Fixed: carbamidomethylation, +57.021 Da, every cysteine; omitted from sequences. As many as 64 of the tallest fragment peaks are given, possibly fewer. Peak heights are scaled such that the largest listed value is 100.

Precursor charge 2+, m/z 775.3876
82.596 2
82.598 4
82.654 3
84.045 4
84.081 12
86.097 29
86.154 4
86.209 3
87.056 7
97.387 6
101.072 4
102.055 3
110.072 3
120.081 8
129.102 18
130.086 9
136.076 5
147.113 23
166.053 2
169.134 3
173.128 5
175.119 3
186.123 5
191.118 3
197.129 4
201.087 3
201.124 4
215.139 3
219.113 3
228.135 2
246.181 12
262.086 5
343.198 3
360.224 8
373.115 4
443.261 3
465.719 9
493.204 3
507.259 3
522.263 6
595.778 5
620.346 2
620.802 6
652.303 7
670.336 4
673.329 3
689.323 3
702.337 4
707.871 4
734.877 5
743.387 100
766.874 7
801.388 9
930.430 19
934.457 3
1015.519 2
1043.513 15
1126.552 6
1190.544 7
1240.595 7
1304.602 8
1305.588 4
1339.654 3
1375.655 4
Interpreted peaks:
mz,ion
147.113,y1
246.181,y2
360.224,y3
507.259,y4
620.346,y5
673.329,b5
801.388,b6
930.430,b7
465.719,b7++
1043.513,b8
522.263,b8++
1190.544,b9
595.778,b9++
1304.602,b10
702.337,b11++
129.102,y1-H2O
130.086,y1-NH3
343.198,y3-NH3
443.261,y4-CH4SO
1126.552,b9-CH4SO
1240.595,b10-CH4SO
1339.654,b11-CH4SO
84.045,a1
197.129,a2
1015.519,a8
743.387,precursor-CH4SO++
766.874,precursor-NH3++
262.086,internal-M[+15.9949]N
84.081,imm(K-NH3)
86.097,imm(L/I)
87.056,imm(N)
101.072,imm(Q)
102.055,imm(E)
136.076,imm(Y)
Match: [-17.0265]-QLREYQELM[+15.9949]NVK (99%)
Theoretical neutral mass: 1548.7606 Da; Backbone bonds with an ion: 7 of 11; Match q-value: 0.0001; Source protein: Keratin, type II cytoskeletal 8 (KRT8, P05787); Protein positions: 370-381; Protein's organism: Homo sapiens; Observed mass: 1548.761 Da; Order not shown by the fragments: Q1-Y5

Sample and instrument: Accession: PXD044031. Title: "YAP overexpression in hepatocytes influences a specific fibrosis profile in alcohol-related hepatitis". Species: Homo sapiens. The study examines fibrogenesis in severe alcohol-related hepatitis and how YAP-activated hepatocytes influence myofibroblast stimulation. Bulk proteomics compared soluble and insoluble protein fractions of liver tissue from patients with severe alcohol-related hepatitis, alcohol-related cirrhosis and healthy controls. The sample was digested using trypsin. Acquisition details: instrument Q Exactive Plus, fragmentation HCD.